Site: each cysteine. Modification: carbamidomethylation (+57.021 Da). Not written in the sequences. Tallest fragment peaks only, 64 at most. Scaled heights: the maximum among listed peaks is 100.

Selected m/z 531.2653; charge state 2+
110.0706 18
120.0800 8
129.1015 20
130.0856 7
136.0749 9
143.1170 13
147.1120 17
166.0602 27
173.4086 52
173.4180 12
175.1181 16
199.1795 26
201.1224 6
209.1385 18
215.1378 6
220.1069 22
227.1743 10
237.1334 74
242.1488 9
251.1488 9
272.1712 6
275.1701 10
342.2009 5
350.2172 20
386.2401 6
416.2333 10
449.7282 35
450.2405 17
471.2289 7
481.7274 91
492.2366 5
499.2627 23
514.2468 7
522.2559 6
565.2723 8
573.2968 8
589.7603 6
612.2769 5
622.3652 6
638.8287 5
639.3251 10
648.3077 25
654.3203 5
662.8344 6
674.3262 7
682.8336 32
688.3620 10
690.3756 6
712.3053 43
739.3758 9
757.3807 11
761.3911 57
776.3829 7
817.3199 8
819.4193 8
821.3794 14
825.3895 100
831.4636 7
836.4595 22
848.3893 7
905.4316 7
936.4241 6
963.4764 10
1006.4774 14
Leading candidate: VHIM(+15.99)DFQR
Confidence in the match: 99%
Elemental formula: C46H72N14O13S; Calculated mass: 1060.5124 Da; Intensity explained: 51%; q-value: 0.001; Protein: Matrin-3 (MATR3, P43243); Protein positions: 400-407; Neutral mass: 1060.516 Da; Order not shown by the fragments: F6-Q7
Peak assignments:
825.3895: y6
481.7274: y7^2+
237.1334: b2
761.3911: y6-64
712.3053: y5
449.7282: y7-64^2+
648.3077: y5-64
499.2627: precursor-64^2+
350.2172: b3
209.1385: a2
110.0706: immonium H
450.2405: y3
175.1181: y1
120.0800: immonium F
565.2723: y4
522.2559: precursor-18^2+
612.2769: b5

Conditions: Species of origin: Homo sapiens. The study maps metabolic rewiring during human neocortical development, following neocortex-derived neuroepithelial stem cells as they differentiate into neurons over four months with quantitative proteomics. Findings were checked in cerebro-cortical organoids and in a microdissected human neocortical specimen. Proteolysis: trypsin. The peptide ions were fragmented by HCD; the mass spectrometer was Orbitrap Fusion.